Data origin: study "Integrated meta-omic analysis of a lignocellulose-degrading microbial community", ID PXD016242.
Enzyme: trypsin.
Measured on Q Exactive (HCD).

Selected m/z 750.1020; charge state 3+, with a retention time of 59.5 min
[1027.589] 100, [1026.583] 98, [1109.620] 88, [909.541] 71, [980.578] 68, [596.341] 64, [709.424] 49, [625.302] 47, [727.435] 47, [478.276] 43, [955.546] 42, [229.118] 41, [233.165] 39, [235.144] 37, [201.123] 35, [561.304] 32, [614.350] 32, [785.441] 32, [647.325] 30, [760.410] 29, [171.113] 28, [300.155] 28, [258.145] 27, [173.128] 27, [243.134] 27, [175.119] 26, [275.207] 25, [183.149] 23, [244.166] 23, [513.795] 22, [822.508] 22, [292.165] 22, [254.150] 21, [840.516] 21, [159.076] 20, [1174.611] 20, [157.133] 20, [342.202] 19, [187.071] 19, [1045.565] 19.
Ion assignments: 159.076 [internal-AS], 171.113 [b2], 173.128 [internal-IS-CO], 187.071 [internal-DA], 201.123 [internal-IS], 229.118 [internal-DI], 243.134 [internal-LE], 258.145 [b3], 275.207 [y2], 292.165 [internal-YK], 300.155 [internal-LDA], 342.202 [internal-DIL], 478.276 [b9++], 513.795 [b10++], 596.341 [y5], 614.350 [b6], 709.424 [y6], 727.435 [b7], 822.508 [y7], 840.516 [b8], 909.541 [y8], 955.546 [b9], 980.578 [y9], 1026.583 [b10], 1027.589 [b10 M+1], 1109.620 [y10]
Sequence: GISKDILLDALEASLISAYKK - very high, 99%
Mods: none; Explained intensity: 73%; Backbone bonds with an ion: 14 of 20; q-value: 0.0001; Source protein: Transcription termination/antitermination protein NusA (nusA, U4Q8N7); Taxon: Tepidanaerobacter acetatoxydans; Observed mass: 2247.284 Da; Order taken from the database: G1-I2, K4-I6, S17-Y19